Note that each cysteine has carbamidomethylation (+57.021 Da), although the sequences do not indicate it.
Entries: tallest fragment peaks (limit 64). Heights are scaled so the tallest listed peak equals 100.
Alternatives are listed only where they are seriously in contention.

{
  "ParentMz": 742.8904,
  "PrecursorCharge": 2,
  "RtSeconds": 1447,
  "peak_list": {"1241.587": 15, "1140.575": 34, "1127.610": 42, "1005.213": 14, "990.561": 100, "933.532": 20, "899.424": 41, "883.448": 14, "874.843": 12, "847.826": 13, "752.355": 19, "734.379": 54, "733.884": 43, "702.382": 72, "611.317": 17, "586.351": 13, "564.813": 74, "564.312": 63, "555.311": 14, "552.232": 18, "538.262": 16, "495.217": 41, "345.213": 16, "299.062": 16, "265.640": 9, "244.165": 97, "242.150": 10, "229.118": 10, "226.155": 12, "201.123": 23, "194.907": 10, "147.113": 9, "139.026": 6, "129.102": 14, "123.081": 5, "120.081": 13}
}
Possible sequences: {"DLQ[Deamidated]HGSLFLQTPK": "confident"}
PTMs: deamidation on Q3
Chemical formula: C67H105N17O21
Monoisotopic mass: 1483.7671 Da
Intensity explained: 76%
Protein match: L-lactate dehydrogenase B chain (LDHB, P07195)
Protein positions: 65-77
Species: Homo sapiens
Measured neutral mass: 1483.766 Da
Stretches of unproven order: D1-L2, S6-L7, L9-Q10
Ion assignments: y1+ 147.113; y2+ 244.165; y3+ 345.213; y5+ 586.351; y8+ 933.532; y9+ 990.561; y10+ 1127.610; y10++ 564.312; b2+ 229.118; b4+ 495.217; b7+ 752.355; b8+ 899.424; b10+ 1140.575; y1-H2O+ 129.102; y2-H2O+ 226.155; y10-H2O++ 555.311; a2+ 201.123; prec-H2O++ 733.884; prec-NH3++ 734.379; int(LQ) 242.150; immonium F 120.081; y10++ M+1 564.813

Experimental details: Sample from Homo sapiens. Sample conditions: run type: fraction series; strain: HEK293; material: cells; fraction: 20. The spectra were recorded with HCD fragmentation.